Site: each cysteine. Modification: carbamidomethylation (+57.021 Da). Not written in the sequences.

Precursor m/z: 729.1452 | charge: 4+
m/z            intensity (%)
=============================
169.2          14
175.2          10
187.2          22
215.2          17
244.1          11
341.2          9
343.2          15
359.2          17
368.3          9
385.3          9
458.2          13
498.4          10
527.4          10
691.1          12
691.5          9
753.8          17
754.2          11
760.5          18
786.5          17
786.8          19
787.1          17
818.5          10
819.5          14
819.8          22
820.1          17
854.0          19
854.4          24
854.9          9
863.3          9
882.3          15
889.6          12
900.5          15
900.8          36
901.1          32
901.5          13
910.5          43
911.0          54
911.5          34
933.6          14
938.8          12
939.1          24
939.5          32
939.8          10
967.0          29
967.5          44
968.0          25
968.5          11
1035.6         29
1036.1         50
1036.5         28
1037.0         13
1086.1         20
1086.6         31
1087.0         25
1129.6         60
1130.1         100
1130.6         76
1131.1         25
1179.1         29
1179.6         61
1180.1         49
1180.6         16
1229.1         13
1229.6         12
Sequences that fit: {"VDGGEVVSTHIIARPHENLEYVLPIR": "99%"}
Modifications: none; Molecular formula: C130H209N37O39; Explained intensity: 40%; Protein: Carboxysome shell protein CcmK (ccmK, Q10XY0); Observed mass: 2912.552 Da
Peak assignments: 1130.1 = y19++, 1179.6 = y20++, 911.0 = y15++, 1036.1 = y17++, 967.5 = y16++, 900.8 = y24+++, 1086.6 = y18++, 939.1 = y25+++, 854.4 = y14++, 187.2 = a2, 786.8 = y20+++, 760.5 = y6, 215.2 = b2, 458.2 = b5, 1229.1 = y21++, 889.6 = y7, 244.1 = a3, 818.5 = y13++, 175.2 = y1, 498.4 = y4, 385.3 = y3, 368.3 = y3-NH3

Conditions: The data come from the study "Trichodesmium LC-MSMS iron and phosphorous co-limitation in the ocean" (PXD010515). The specimen is from Trichodesmium erythraeum IMS101. Conditions of this sample: strain: IMS101. Cleavage enzyme: trypsin. These spectra were measured on Orbitrap Fusion. Fragment masses are of low resolution, good to about 0.5 m/z.